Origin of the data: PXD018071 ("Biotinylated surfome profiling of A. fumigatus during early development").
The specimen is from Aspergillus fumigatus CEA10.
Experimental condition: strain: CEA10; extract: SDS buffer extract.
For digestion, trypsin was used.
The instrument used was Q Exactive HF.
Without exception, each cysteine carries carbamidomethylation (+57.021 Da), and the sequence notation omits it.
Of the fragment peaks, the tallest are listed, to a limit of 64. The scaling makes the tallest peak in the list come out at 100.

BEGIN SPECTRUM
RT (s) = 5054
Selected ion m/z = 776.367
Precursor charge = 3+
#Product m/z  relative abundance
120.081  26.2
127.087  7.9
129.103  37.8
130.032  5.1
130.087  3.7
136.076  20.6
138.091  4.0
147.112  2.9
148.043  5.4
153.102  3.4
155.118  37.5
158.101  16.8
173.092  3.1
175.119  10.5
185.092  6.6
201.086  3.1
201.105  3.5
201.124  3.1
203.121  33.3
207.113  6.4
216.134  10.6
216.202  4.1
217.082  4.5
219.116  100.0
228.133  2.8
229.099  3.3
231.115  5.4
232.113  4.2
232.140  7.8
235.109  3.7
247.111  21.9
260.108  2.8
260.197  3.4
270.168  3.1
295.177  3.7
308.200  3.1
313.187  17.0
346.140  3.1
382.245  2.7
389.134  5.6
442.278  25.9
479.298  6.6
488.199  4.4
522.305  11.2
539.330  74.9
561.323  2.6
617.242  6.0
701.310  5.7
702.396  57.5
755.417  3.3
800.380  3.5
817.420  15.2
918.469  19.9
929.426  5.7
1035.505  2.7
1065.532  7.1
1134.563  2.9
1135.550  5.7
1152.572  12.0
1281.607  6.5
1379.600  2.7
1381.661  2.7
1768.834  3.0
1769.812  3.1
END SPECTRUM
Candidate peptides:
#1 M[Oxidation]VPSKPMCVESFTDYPPLGR (good)
#2 MVPSKPM[Oxidation]CVESFTDYPPLGR (speculative)
Mods: oxidation on M1; Chemical formula: C102H159N25O31S3; Calculated mass: 2326.0796 Da; Bonds covered: 11 of 19; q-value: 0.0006; Taxon: Aspergillus fumigatus; Observed mass: 2326.079 Da; Order taken from the database: M1-V2, P3-V9, P17-L18
Annotated peaks (best match): F immonium 120.08; Y immonium 136.08; y1 175.12; int(PS) 185.09; int(SF-CO) 207.11; int(SK) 216.13; int(ES) 217.08; a2 219.12; b2-H2O 229.10; int(CV-CO) 232.11; y2 232.14; int(SF) 235.11; b2 247.11; int(CV) 260.11; y5²⁺ 270.17; int(PSK-H2O) 295.18; int(PPL) 308.20; int(PSK) 313.19; int(PMC) 389.13; y4 442.28; int(PMCV) 488.20; y5-NH3 522.31; y5 539.33; int(PMCVE) 617.24; int(PSKPMC) 701.31; y6 702.40; y7 817.42; y8 918.47; y9 1065.53; y10-H2O 1134.56; y10-NH3 1135.55; y10 1152.57; y11 1281.61